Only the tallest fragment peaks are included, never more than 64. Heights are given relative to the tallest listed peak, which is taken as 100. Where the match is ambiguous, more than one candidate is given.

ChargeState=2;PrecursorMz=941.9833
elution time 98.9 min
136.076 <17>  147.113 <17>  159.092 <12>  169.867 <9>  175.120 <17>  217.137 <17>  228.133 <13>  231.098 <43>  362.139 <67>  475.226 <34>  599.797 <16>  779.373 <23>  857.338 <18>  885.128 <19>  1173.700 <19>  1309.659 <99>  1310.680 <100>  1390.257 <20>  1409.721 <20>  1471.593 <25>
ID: TEMIVPQFLEMFIER [90%]
Modified residues: none
Formula: C86H135N19O24S2
Precursor error: +8.1 ppm
Intensity explained: 43%
Bond coverage: 5 of 14
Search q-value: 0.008
Labelled peaks: 175.120 -> y1, 1309.659 -> y10, 231.098 -> b2, 362.139 -> b3, 475.226 -> b4

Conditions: Protease for the digest: trypsin. Fragmentation type: HCD.